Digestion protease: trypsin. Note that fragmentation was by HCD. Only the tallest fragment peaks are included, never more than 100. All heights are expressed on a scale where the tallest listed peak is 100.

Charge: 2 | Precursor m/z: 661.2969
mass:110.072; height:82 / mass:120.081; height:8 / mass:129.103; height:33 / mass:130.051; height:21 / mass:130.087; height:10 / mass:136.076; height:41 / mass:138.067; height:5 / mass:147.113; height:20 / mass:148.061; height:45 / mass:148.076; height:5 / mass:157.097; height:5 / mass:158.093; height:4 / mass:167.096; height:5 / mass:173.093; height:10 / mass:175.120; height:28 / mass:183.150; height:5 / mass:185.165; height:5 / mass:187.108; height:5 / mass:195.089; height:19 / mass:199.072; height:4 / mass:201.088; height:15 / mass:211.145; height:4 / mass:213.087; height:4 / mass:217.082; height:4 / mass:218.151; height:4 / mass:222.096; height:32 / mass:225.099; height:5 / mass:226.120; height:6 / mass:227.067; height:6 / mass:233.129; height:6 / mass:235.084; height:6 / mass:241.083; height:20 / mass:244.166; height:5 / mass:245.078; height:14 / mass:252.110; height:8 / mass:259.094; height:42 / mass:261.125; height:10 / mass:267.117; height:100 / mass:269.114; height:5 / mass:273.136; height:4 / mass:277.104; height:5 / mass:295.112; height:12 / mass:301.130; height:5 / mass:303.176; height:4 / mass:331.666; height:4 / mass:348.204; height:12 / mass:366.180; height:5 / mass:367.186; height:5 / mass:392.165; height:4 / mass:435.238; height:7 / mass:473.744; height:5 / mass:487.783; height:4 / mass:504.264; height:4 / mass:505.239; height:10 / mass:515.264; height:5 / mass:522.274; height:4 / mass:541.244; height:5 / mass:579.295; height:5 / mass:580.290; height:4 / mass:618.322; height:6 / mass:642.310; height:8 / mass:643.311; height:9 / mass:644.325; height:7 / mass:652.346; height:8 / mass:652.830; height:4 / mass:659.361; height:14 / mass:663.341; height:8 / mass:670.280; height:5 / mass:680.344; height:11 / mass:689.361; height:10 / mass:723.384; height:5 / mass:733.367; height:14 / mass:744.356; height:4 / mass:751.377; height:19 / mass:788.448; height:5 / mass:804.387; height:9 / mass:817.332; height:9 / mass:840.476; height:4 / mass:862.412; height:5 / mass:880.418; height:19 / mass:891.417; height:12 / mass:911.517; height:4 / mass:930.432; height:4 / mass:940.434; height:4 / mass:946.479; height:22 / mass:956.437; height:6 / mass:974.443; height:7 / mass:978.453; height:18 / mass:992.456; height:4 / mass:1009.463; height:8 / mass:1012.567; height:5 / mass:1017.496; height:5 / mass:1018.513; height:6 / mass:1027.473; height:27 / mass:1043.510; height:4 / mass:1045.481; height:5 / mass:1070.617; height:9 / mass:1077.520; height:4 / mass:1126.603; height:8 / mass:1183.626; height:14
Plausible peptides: {"EDVSSDALSNER": 0.90}
Cleavages seen: 8 of 11
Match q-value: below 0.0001
Stretches of unproven order: E1-D2, S9-E11
Peak assignments: 158.093 is y1-NH3; 175.120 is y1; 217.082 is a2; 227.067 is b2-H2O; 245.078 is b2; 505.239 is y4; 618.322 is y5; 689.361 is y6; 804.387 is y7; 891.417 is y8; 978.453 is y9; 1077.520 is y10